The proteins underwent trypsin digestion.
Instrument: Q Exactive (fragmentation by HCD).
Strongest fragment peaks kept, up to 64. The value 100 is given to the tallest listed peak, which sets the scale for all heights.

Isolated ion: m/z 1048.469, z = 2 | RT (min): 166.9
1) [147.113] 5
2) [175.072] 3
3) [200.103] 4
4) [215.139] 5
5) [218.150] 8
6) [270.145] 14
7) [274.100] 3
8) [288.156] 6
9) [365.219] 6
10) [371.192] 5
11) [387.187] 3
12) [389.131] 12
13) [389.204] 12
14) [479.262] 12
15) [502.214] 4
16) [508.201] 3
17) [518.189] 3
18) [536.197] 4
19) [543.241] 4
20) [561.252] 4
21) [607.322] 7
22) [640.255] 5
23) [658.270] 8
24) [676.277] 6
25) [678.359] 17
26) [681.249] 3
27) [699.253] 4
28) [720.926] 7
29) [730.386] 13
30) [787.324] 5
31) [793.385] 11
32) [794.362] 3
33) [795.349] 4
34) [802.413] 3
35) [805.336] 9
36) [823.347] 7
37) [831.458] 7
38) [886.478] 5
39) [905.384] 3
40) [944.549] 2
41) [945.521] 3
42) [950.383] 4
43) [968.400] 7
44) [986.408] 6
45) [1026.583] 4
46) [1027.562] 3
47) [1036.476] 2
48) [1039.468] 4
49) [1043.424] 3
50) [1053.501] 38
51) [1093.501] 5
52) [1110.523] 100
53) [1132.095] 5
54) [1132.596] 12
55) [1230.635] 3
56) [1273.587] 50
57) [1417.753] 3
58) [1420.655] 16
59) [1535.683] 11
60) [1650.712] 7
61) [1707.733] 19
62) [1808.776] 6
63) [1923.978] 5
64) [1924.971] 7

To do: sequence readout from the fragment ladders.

The 2+ precursor at m/z 1048.469 corresponds to a neutral mass of 2094.923 Da.

Reading the y ions from the C-terminus, with water plus a proton (19.018) as the start:
y1 147.113: +128.095 = K
y2 218.150: +71.037 = A
y3 365.219: +147.069 = F
y4 479.262: +114.043 = N
y5 607.322: +128.060 = Q
y6 678.359: +71.037 = A
y7 793.385: +115.026 = D
y9 1053.501: +260.116 = a mass that would fit L/I + M(+15.99), or P + Y
y10 1110.523: +57.022 = G
y11 1273.587: +163.064 = Y
y12 1420.655: +147.068 = F
y13 1535.683: +115.028 = D
y14 1650.712: +115.029 = D
y15 1707.733: +57.021 = G
y16 1808.776: +101.043 = T
From the last y ion to the intact peptide (MH+): 287.15 = a mass that would fit M + R

Here is the b series, read from the N-terminus and starting from a proton (1.007):
b2 175.072: +174.065 = maybe S + S
b3 288.156: +113.084 = L/I
b4 389.204: +101.048 = T
b6 561.252: +172.048 = a mass that would fit D + G
b7 676.277: +115.025 = D
b8 823.347: +147.070 = F
b9 986.408: +163.061 = Y
b10 1043.424: +57.016 = G

Result: [174.065 Da]LTGDDFYG[260.116 Da]DAQNFAK, incomplete where a mass is shown. Each L may be isoleucine.

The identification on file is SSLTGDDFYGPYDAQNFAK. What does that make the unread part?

174.065: SS, 174.064 by calculation
260.116: PY, 260.116 by calculation
Total: 2094.917 Da calculated, 2094.923 Da from the precursor.

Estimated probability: 99%
Assigned peaks:
147.113	y1
175.072	b2
200.103	internal-AQ
215.139	internal-LT
218.150	y2
270.145	b3-H2O
288.156	b3
365.219	y3
371.192	b4-H2O
387.187	internal-LTGD
389.131	internal-TGDD
389.204	b4
479.262	y4
543.241	b6-H2O
561.252	b6
607.322	y5
658.270	b7-H2O
676.277	b7
678.359	y6
793.385	y7
795.349	a8
805.336	b8-H2O
823.347	b8
968.400	b9-H2O
986.408	b9
1036.476	y9-NH3
1039.468	prec-H2O^2
1043.424	b10
1053.501	y9
1093.501	y10-NH3
1110.523	y10
1273.587	y11
1420.655	y12
1535.683	y13
1650.712	y14
1707.733	y15
1808.776	y16